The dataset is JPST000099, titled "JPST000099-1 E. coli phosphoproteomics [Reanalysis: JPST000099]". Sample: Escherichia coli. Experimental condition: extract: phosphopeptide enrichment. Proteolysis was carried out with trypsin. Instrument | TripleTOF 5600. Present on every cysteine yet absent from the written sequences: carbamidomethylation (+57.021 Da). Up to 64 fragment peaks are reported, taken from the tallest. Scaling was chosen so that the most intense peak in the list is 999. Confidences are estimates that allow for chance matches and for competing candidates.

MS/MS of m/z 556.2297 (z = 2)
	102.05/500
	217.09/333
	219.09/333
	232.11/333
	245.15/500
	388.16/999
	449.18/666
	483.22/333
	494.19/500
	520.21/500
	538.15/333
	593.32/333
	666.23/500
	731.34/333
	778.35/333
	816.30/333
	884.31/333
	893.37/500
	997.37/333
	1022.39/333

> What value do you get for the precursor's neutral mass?
The calculation (m/z − 1.00728) × 2 returns 1110.445 Da.

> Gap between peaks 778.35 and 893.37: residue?
The step is 115.02; aspartate (D) has residue mass 115.03 and matches it.

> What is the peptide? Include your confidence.
NICWFGDEA
Match confidence: secure

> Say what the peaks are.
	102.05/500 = immonium E
	217.09/333 = unassigned
	219.09/333 = y2
	232.11/333 = unassigned
	245.15/500 = unassigned
	388.16/999 = b3
	449.18/666 = unassigned
	483.22/333 = unassigned
	494.19/500 = unassigned
	520.21/500 = y5-H2O
	538.15/333 = unassigned
	593.32/333 = unassigned
	666.23/500 = unassigned
	731.34/333 = unassigned
	778.35/333 = b6
	816.30/333 = unassigned
	884.31/333 = y7
	893.37/500 = b7
	997.37/333 = unassigned
	1022.39/333 = b8

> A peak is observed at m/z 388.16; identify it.
m/z 388.16: b3, the first 3 residues (NIC), charge 1+.

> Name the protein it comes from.
Transcription termination/antitermination protein NusA (nusA, P0AFF8), residues 487 to 495.

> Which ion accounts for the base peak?
Peak m/z 388.16 -> b3: the first 3 residues (NIC), charge 1+.